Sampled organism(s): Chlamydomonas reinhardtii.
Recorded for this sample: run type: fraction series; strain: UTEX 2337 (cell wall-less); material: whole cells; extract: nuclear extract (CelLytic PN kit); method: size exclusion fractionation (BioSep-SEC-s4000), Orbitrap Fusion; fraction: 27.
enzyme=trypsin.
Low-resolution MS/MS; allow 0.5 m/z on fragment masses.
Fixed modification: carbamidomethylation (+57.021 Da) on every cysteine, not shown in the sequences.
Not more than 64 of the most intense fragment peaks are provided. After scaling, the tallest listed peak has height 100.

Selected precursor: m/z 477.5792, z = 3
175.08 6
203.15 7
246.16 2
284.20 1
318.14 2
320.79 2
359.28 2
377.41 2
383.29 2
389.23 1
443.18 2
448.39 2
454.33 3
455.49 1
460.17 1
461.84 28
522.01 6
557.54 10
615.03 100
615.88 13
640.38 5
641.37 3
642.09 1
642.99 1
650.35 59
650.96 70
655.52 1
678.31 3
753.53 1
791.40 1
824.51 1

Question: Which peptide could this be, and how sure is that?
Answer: MADAFAALWAVHK (0.99)

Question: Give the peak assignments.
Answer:
- a2, 175.08
- b2, 203.15
- b3, 318.14
- y8^2+, 448.39
- y4, 454.33
- y9^2+, 522.01
- y10^2+, 557.54
- y11^2+, 615.03
- y5, 640.38
- y12^2+, 650.35
- b7, 678.31
- b8, 791.40
- y7, 824.51

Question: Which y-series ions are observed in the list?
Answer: y4, y5, y7, y8, y9, y10, y11 and y12.

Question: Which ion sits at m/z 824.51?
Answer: m/z 824.51, ion y7, the last 7 residues (ALWAVHK), charge 1+.

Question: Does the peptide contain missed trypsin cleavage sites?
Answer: No missed cleavages.

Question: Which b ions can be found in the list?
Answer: b2, b3, b7 and b8.